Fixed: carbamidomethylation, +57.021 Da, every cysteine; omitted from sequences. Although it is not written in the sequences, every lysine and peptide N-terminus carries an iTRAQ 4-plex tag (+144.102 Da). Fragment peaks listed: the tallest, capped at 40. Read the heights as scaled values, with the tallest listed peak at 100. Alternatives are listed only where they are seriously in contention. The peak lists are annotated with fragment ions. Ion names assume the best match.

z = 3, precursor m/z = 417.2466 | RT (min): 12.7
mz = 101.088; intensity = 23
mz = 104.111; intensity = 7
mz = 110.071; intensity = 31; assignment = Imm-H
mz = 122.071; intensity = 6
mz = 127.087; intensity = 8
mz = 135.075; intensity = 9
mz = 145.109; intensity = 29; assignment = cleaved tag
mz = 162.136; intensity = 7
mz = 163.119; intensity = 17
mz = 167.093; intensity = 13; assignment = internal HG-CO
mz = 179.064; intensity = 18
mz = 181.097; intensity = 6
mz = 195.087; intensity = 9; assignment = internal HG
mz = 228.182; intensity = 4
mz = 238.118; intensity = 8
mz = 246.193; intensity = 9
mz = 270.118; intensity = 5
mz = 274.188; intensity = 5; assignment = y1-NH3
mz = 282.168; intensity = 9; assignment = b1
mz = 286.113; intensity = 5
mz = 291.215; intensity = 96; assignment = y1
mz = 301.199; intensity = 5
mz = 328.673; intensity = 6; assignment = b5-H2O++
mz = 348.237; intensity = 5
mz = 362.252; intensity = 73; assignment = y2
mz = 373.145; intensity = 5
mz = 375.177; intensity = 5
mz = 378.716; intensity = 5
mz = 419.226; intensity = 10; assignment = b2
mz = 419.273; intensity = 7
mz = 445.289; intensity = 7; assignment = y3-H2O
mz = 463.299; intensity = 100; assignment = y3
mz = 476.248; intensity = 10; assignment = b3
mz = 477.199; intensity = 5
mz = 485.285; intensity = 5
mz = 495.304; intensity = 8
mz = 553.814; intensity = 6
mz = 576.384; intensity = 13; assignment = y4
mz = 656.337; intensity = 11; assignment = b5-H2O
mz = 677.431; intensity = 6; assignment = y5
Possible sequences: {"HHGPTITAK": "confident, 99%"}
Chemical formula: C50[13C]6H92N16[15N]2O14
Calculated monoisotopic mass: 1248.7182 Da
Matched intensity: 70%
Backbone bonds with an ion: 8 of 8
Protein match: Protein AMBP (AMBP, P02760)
Protein's organism: Homo sapiens
Order not fixed by the main ion series: none

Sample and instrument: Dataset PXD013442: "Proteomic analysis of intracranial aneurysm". The analysed material came from Homo sapiens. Recorded for this sample: material: brain vessel tissue; groups in itraq mix: control and three intracranial aneurysm subgroups (pooled). The protease here was trypsin. Tandem mass spectra were obtained on LTQ Orbitrap by means of HCD fragmentation.